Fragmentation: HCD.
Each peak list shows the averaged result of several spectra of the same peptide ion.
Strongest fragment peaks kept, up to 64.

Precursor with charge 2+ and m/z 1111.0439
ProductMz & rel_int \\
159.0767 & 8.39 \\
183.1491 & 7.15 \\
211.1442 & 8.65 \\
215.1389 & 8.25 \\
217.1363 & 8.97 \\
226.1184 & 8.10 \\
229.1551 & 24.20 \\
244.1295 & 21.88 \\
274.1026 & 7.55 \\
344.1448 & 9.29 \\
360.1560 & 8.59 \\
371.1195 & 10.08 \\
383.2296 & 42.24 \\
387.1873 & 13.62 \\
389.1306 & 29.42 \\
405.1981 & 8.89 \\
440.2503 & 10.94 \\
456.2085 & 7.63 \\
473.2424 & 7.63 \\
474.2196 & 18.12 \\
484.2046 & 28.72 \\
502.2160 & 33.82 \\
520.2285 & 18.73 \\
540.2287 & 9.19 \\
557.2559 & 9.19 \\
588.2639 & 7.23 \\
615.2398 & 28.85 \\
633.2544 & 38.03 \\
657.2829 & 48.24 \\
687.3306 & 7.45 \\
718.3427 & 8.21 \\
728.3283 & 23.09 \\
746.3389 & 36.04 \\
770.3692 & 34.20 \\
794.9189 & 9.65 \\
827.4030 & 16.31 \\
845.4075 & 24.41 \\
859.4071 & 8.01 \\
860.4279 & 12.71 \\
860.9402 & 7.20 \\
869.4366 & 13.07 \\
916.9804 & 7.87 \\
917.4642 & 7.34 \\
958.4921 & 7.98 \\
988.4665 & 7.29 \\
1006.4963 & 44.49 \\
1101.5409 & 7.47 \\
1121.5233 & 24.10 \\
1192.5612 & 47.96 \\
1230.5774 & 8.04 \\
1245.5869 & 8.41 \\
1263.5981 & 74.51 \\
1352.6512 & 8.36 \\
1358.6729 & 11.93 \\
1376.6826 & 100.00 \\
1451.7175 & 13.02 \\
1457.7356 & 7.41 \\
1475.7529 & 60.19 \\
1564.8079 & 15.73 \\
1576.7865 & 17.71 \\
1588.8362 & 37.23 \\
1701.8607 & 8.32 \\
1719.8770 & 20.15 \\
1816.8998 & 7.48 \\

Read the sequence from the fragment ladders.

The precursor, m/z 1111.0439 with charge state 2+, has neutral mass 2220.073 Da.

Starting from water plus a proton (19.018), the y series reads from the C-terminus:
y ion 405.1981: +386.1803 = an open gap
y ion 520.2285: +115.0304 = D
y ion 657.2829: +137.0544 = H
y ion 770.3692: +113.0863 = L/I
y ion 869.4366: +99.0674 = V
y ion 1006.4963: +137.0597 = H
y ion 1121.5233: +115.0270 = D
y ion 1192.5612: +71.0379 = A
y ion 1263.5981: +71.0369 = A
y ion 1376.6826: +113.0845 = L/I
y ion 1475.7529: +99.0703 = V
y ion 1588.8362: +113.0833 = L/I
y ion 1719.8770: +131.0408 = M
Step from the last y ion to MH+: 501.20 = an open gap

b ladder (N-terminus first), start = proton (1.007):
b2 159.0767: +158.0694 = a gap, perhaps A + S, or G + T
b3 274.1026: +115.0259 = D
b4 389.1306: +115.0280 = D
b5 502.2160: +113.0854 = L/I
b6 633.2544: +131.0384 = M
b7 746.3389: +113.0845 = L/I
b8 845.4075: +99.0686 = V
b9 958.4921: +113.0846 = L/I
b ion 1352.6512: +394.1591 = an open gap
b ion 1451.7175: +99.0663 = V
b ion 1564.8079: +113.0904 = L/I
b ion 1701.8607: +137.0528 = H
b ion 1816.8998: +115.0391 = D
How far from the last b ion to MH+ minus water? 386.17 = an open gap

What the steps support is [158.0694]DDLMLVLAADHVLHD[386.1803]; they leave the rest open. L is written for L/I.

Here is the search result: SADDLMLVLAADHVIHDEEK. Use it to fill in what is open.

Gap 158.0694 -> SA (158.069)
Gap 386.1803 -> EEK (386.180)
Whole peptide: calculated 2220.073 Da, measured 2220.073.

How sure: 0.99
Annotation: 405.1981 = y3, 520.2285 = y4, 657.2829 = y5, 770.3692 = y6, 869.4366 = y7, 1006.4963 = y8, 1121.5233 = y9, 1192.5612 = y10, 1263.5981 = y11, 1376.6826 = y12, 1475.7529 = y13, 1588.8362 = y14, 794.9189 = y14^2+, 1719.8770 = y15, 916.9804 = y16^2+, 159.0767 = b2, 274.1026 = b3, 389.1306 = b4, 502.2160 = b5, 633.2544 = b6, 746.3389 = b7, 845.4075 = b8, 958.4921 = b9, 1352.6512 = b13, 1451.7175 = b14, 1564.8079 = b15, 1701.8607 = b16, 1816.8998 = b17, 387.1873 = y3-H2O, 1245.5869 = y11-H2O, 1358.6729 = y12-H2O, 1457.7356 = y13-H2O, 371.1195 = b4-H2O, 484.2046 = b5-H2O, 615.2398 = b6-H2O, 728.3283 = b7-H2O, 827.4030 = b8-H2O, 474.2196 = a5, 718.3427 = a7, 344.1448 = int DDL, 360.1560 = int DLM, 473.2424 = int DLML